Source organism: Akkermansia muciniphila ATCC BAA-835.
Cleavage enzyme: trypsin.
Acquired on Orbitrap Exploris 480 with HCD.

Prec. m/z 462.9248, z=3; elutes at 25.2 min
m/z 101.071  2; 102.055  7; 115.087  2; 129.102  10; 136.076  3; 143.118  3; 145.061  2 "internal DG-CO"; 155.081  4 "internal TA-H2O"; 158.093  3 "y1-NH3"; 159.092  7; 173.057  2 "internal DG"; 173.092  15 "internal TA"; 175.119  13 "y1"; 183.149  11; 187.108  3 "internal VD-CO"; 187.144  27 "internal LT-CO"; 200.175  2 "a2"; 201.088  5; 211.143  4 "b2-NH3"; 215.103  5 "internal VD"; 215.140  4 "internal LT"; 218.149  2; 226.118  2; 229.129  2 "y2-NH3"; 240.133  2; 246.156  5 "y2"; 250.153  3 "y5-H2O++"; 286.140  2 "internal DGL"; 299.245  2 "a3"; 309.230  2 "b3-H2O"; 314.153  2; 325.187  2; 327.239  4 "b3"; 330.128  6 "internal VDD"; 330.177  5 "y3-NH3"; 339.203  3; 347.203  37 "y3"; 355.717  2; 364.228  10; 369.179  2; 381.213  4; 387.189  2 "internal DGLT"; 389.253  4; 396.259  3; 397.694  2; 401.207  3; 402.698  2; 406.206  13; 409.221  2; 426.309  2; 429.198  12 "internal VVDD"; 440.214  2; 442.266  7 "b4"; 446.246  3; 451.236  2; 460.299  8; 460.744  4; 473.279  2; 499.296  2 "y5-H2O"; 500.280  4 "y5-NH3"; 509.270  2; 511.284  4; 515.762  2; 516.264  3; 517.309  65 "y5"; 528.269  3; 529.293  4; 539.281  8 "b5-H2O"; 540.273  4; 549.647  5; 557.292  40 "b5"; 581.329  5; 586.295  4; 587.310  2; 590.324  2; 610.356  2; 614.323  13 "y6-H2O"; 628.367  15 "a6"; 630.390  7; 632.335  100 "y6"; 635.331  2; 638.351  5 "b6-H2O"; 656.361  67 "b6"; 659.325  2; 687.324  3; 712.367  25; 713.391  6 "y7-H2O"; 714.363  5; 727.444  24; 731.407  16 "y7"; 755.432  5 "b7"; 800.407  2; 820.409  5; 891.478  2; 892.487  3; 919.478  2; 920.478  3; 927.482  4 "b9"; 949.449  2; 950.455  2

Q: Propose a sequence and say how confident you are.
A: KVVDDVVDGLTAR - 99%